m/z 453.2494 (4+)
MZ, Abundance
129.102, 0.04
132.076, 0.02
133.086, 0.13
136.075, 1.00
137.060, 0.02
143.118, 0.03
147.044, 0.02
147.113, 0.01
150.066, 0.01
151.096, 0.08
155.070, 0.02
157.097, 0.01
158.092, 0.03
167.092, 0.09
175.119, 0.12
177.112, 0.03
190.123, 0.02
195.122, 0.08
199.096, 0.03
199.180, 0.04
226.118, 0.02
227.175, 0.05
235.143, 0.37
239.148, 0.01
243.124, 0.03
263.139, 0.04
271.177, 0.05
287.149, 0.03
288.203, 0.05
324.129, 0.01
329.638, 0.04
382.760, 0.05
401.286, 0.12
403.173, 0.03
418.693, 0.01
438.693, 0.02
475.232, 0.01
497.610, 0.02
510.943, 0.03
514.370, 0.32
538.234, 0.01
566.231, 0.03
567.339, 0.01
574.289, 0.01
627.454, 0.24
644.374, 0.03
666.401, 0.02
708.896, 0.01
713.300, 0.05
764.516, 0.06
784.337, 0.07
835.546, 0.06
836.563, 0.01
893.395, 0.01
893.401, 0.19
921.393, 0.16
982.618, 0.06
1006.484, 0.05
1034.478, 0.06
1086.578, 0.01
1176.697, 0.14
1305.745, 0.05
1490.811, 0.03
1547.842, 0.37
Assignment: YVGGQEH(cam)FAHLLILR
Conf.: 0.85
Modified residues: carbamidomethylation on H7
Elemental formula: C84H128N24O21
Calculated mass: 1808.9686 Da
Precursor mass error: -0.1 ppm
Share of listed intensity explained: 69%
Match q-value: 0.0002
Organism: Homo sapiens
Observed mass: 1808.968 Da
Order not shown by the fragments: Y1-V2, G4-Q5
Fragment assignments: 129.102 internal VG-CO, 136.075 Y immonium, 157.097 internal VG, 158.092 y(1)-NH3, 175.119 y(1), 199.180 internal LL-CO, 227.175 internal LL, 235.143 a(2), 263.139 b(2), 271.177 y(2)-NH3, 288.203 y(2), 324.129 internal EH(cam), 382.760 y(6)++, 401.286 y(3), 497.610 y(12)+++, 514.370 y(4), 627.454 y(5), 644.374 y(10)-H2O++, 708.896 y(11)-NH3++, 764.516 y(6), 835.546 y(7), 982.618 y(8), 1176.697 y(9), 1305.745 y(10), 1490.811 y(12), 1547.842 y(13)

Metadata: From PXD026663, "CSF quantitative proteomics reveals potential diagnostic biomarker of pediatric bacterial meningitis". Source species: Homo sapiens. Recorded for this sample: material: cerebrospinal fluid. The digest was prepared with trypsin. Acquired on Q Exactive. The peak lists were processed by MaxQuant, which moves fragments of known charge to their 1+ m/z.